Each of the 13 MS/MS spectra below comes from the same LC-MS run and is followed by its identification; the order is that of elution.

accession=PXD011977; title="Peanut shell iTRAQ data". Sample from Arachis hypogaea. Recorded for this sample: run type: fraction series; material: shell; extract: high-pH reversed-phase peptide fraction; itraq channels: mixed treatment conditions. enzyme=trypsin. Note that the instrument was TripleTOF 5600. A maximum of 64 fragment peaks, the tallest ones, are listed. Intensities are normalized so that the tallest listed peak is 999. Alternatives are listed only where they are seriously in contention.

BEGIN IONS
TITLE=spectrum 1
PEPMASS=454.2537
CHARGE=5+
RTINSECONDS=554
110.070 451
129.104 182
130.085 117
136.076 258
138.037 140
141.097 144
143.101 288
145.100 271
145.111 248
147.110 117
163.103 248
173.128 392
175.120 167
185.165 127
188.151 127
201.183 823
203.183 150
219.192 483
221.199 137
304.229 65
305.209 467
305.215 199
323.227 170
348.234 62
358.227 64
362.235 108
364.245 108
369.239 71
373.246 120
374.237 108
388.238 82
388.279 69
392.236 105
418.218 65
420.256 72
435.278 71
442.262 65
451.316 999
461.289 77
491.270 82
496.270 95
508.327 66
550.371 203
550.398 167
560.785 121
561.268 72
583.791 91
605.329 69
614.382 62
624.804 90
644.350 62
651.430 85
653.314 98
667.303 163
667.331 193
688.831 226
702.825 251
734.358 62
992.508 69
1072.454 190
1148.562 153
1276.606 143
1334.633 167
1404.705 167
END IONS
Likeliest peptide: [+304.2054]-GENEREEQGAIVTVK[+304.2054]
Match probability: 0.99
Identified fragments: b1 (362.235); y1 (451.316); b2 (491.270); b3 (605.329); y3 (651.430); b9(2+) (667.331); b10(2+) (702.825); b4 (734.358); b7 (1148.562); b8 (1276.606)

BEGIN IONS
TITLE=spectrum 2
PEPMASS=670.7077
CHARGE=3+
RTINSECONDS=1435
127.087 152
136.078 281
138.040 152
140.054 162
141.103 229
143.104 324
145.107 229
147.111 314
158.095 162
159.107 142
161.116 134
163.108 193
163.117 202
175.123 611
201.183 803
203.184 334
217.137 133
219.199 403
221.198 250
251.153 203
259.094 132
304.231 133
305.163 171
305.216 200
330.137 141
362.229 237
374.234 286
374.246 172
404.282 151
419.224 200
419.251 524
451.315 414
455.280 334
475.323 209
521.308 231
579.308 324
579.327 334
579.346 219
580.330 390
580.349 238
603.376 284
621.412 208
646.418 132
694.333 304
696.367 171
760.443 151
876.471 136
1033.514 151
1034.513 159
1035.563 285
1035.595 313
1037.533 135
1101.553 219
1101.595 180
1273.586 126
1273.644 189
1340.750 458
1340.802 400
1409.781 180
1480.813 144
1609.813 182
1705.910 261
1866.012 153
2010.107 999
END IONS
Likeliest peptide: [+304.2054]-K[+304.2054]GDIEEEAELLR
Match probability: 0.90
Identified fragments: y1-NH3 (158.095); y1 (175.123); tag ion (305.216); b3(2+) (455.280); y9 (1101.595); y11 (1273.644); b7 (1409.781); b8 (1480.813); b10-NH3 (1705.910)

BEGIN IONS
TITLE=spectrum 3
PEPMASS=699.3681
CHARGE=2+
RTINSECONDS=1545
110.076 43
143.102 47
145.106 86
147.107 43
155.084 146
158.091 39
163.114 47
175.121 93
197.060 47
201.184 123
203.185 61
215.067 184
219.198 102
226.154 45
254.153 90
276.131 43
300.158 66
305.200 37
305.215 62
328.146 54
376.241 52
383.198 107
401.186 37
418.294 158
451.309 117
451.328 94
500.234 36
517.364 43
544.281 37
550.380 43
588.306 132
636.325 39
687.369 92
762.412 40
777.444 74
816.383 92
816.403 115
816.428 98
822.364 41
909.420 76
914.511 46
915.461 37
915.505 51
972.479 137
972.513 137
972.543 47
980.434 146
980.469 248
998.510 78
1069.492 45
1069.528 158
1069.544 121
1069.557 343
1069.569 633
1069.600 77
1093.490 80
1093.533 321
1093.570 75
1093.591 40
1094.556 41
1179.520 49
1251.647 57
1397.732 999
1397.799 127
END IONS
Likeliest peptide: [+304.2054]-IASGEFQWR
Match probability: 0.90
Identified fragments: y1-NH3 (158.091); y1 (175.121); tag ion (305.215); b1 (418.294); y4 (636.325); y7 (909.420); y8 (980.469)

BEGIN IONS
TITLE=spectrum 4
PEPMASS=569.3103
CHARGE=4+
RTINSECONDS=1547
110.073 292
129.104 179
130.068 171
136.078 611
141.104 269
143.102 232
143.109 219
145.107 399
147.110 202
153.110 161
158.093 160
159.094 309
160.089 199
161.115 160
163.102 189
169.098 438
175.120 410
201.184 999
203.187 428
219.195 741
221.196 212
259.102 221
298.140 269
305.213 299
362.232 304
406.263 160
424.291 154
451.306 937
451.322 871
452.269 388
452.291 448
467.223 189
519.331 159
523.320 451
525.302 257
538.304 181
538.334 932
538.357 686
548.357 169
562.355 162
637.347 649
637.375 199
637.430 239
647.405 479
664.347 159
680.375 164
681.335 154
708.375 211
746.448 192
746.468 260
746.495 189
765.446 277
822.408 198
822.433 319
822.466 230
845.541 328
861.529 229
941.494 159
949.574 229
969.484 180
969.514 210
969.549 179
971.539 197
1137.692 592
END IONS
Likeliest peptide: [+304.2054]-FANAGGFIGNSPAEVSK[+304.2054]
Match probability: 0.90
Identified fragments: tag ion (305.213); a1 (424.291); y1 (451.322); b1 (452.291); b2 (523.320); y2 (538.357); b3 (637.375); y3 (637.430); b6 (822.433); b7 (969.514)

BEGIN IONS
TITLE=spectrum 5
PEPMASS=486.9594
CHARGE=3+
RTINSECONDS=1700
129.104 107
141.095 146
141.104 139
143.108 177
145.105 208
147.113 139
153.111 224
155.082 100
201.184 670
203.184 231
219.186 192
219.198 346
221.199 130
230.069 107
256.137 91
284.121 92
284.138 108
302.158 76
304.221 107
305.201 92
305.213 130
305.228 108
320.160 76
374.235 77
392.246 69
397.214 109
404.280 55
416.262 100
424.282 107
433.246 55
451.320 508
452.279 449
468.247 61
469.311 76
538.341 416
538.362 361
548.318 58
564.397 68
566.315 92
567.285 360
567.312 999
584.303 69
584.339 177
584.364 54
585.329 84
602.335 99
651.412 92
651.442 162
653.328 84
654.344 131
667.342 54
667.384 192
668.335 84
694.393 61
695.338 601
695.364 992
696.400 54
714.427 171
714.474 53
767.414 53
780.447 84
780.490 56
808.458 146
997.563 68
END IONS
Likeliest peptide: [+304.2054]-FDQLLSK[+304.2054]
Match probability: 0.95
Identified fragments: tag ion (305.213); a1 (424.282); y1 (451.320); b1 (452.279); y2 (538.341); b2 (567.312); y3 (651.442); a3 (667.384); b3 (695.364); b4 (808.458)

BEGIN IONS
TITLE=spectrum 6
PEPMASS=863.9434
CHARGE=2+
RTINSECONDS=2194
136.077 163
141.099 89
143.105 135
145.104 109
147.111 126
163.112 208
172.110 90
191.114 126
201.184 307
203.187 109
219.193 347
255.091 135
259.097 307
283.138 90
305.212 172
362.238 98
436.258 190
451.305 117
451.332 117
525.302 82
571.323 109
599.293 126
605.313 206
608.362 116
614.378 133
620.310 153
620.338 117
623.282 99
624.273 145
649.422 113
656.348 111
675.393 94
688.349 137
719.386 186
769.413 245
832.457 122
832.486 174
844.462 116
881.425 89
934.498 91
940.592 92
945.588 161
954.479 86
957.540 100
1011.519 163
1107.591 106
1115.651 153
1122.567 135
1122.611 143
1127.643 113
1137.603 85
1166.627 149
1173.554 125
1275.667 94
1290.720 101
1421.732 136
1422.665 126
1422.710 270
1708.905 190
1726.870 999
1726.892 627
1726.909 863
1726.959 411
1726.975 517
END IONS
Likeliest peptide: [+304.2054]-GQDFELIPFGSGR
Match probability: 0.90
Identified fragments: tag ion (305.212); b1 (362.238); b3 (605.313); y6 (620.310); b5 (881.425); b7 (1107.591); p (1726.892)

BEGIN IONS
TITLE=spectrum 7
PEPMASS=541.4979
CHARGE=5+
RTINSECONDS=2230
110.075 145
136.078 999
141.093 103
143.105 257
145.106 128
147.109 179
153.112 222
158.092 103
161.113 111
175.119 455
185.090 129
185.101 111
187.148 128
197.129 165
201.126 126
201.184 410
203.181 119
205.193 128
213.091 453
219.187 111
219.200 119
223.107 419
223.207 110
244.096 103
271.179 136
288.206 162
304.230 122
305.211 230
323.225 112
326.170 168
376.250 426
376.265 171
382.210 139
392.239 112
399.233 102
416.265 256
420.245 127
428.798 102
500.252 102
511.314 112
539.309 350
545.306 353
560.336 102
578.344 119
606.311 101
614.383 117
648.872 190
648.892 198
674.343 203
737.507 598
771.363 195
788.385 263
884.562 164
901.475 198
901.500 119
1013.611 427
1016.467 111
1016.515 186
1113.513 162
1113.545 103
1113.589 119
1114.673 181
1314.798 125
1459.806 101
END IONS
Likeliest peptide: [+304.2054]-K[+304.2054]FETLSYLPDLNEEQLR
Match probability: 0.99
Identified fragments: immonium Y (136.078); y1-NH3 (158.092); y1 (175.119); y2-NH3 (271.179); y2 (288.206); tag ion (305.211); internal LPD (326.170); y3-NH3 (399.233); y3 (416.265); y4 (545.306); b5(2+) (614.383); b6-H2O(2+) (648.892); y5 (674.343); b1 (737.507); y6-NH3 (771.363); y6 (788.385); y7 (901.475); b3 (1013.611); y8 (1016.515); y9 (1113.545); b4 (1114.673); b6 (1314.798)

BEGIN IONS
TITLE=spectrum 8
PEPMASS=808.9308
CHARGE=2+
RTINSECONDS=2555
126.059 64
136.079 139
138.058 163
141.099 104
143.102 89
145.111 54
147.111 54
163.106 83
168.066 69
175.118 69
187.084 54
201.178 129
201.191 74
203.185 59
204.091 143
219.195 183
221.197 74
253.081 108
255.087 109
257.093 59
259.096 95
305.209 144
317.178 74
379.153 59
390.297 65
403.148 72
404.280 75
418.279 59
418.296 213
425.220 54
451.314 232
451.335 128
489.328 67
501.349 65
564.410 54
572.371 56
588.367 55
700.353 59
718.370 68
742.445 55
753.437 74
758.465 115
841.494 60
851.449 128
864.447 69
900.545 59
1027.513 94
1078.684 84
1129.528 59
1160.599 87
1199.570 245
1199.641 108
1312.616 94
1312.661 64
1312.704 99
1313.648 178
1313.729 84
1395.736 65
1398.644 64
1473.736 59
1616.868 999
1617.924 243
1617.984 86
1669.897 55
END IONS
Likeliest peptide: [+304.2054]-LATYFPSINMR
Match probability: 0.90
Identified fragments: y1 (175.118); tag ion (305.209); a1 (390.297); b1 (418.296); b2 (489.328); b3-H2O (572.371); y6-NH3 (700.353); b4 (753.437); y7 (864.447); y8 (1027.513); y10 (1199.570); p (1616.868)

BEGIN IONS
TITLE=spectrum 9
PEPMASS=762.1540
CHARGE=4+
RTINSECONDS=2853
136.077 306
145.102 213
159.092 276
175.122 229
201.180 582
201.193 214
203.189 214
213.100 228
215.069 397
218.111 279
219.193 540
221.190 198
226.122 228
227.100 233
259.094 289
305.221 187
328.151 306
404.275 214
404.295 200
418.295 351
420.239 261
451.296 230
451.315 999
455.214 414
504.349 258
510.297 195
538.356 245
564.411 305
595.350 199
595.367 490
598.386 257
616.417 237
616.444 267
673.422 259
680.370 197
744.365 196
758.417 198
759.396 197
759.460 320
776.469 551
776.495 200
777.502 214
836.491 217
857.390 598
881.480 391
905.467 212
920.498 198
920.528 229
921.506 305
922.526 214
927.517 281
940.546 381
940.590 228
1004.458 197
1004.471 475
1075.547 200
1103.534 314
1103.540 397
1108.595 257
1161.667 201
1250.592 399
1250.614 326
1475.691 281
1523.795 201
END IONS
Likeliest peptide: [+304.2054]-DANHDFVFPQPELDINLPDLK[+304.2054]
Match probability: 0.90
Identified fragments: b1 (420.239); y1 (451.315); internal PELD (455.214); y2 (564.411); y4-NH3 (759.460); y4 (776.469); b5 (857.390); b6 (1004.471); a7 (1075.547); b7 (1103.540); b8 (1250.614)

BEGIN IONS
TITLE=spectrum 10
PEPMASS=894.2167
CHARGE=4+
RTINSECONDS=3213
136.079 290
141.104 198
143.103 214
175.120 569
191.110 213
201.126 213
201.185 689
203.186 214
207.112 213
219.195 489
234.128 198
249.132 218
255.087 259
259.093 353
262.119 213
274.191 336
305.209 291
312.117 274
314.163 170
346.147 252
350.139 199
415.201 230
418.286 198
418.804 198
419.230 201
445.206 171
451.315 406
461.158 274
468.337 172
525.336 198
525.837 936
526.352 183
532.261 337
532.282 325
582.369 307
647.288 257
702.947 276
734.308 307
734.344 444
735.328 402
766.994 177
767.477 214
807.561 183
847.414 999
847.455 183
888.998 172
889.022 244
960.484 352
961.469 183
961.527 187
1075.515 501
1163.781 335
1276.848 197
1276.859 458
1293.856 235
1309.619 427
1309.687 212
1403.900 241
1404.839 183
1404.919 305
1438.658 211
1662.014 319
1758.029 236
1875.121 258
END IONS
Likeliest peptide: [+304.2054]-K[+304.2054]VVDILQQENVNFESFDILSDEEVR
Match probability: 0.99
Identified fragments: y1 (175.120); internal EE (259.093); internal NF (262.119); y2 (274.191); y7-H2O(2+) (415.201); b3(2+) (468.337); b4(2+) (525.837); y4 (532.282); y5 (647.288); b7(2+) (702.947); y6 (734.344); b8(2+) (766.994); y7 (847.414); y8 (960.484); y9 (1075.515); b5 (1163.781); b6 (1276.848); y11 (1309.619); b7 (1404.919); y12 (1438.658); b9 (1662.014); b10-H2O (1758.029); b11 (1875.121)

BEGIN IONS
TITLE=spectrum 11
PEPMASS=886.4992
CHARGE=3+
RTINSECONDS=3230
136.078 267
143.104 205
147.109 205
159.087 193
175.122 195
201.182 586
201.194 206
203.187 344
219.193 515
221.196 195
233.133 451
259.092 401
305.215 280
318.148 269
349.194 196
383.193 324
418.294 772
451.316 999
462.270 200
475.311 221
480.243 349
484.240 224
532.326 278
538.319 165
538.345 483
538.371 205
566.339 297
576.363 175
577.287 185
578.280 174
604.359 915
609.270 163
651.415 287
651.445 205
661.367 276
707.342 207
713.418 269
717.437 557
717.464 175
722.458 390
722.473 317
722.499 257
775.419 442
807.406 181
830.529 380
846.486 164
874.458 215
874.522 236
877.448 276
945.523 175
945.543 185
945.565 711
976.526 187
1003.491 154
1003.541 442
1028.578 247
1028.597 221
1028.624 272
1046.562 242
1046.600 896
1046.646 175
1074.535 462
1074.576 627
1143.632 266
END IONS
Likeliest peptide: [+304.2054]-LGELLDTPPPGLDEAIAISK[+304.2054]
Match probability: 0.99
Identified fragments: internal PGLD (383.193); b1 (418.294); y1 (451.316); internal PPPGL (462.270); b2 (475.311); internal PPGLD (480.243); y2 (538.345); a3 (576.363); b3 (604.359); y3 (651.445); b4 (717.437); y4 (722.473); b5 (830.529); b6 (945.565); b7-H2O (1028.597); b7 (1046.600)

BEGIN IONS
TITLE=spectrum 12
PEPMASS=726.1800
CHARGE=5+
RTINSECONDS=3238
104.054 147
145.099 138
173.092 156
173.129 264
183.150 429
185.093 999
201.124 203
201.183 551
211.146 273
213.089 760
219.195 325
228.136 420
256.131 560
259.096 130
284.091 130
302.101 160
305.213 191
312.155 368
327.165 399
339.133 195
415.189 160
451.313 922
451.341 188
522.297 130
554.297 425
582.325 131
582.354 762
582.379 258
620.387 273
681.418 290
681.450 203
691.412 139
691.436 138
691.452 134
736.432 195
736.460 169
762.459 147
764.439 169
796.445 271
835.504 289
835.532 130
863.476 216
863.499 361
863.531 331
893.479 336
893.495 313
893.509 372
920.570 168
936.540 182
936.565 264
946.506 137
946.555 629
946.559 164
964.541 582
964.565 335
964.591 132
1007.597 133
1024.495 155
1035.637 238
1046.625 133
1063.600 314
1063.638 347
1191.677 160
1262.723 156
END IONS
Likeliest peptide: [+42.0106]-AAAAARPIVTVQALEGDMATDSAATVPLPDVMK[+304.2054]
Match probability: 0.90
Identified fragments: immonium M (104.054); internal AT (173.092); internal VT-CO (173.129); internal PI-CO (183.150); b2 (185.093); internal VT (201.124); internal PI (211.146); internal PD (213.089); a3 (228.136); b3 (256.131); tag ion (305.213); internal PDV (312.155); b4 (327.165); y1 (451.313); b6 (554.297); y2 (582.354); y3 (681.418); b8 (764.439); y4 (796.445); b9 (863.499); y5 (893.509); a10 (936.565); b10-H2O (946.555); b10 (964.565); b11 (1063.638); b12 (1191.677); b13 (1262.723)

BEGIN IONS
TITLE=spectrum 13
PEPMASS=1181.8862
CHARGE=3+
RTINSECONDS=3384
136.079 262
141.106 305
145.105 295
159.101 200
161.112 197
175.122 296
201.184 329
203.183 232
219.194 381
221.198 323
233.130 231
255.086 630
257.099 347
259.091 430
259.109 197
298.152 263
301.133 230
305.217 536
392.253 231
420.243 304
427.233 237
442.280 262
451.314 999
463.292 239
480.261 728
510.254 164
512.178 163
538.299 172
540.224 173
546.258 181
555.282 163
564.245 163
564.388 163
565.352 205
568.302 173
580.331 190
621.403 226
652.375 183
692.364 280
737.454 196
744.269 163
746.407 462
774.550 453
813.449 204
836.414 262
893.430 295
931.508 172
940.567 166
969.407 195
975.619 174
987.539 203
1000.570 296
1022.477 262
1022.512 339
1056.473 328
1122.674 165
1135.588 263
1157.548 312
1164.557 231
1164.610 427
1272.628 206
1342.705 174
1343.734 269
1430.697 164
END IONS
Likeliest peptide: [+304.2054]-SAWEDYTTASDADLIAEQHIWAAVDAYAR
Match probability: 0.90
Identified fragments: immonium Y (136.079); y1 (175.122); y5(2+) (298.152); tag ion (305.217); b1 (392.253); b2 (463.292); y4 (480.261); y10(2+) (568.302); y8 (836.414); b5 (893.430); y9 (1022.512); b6 (1056.473); y10 (1135.588); b7 (1157.548); y11 (1272.628)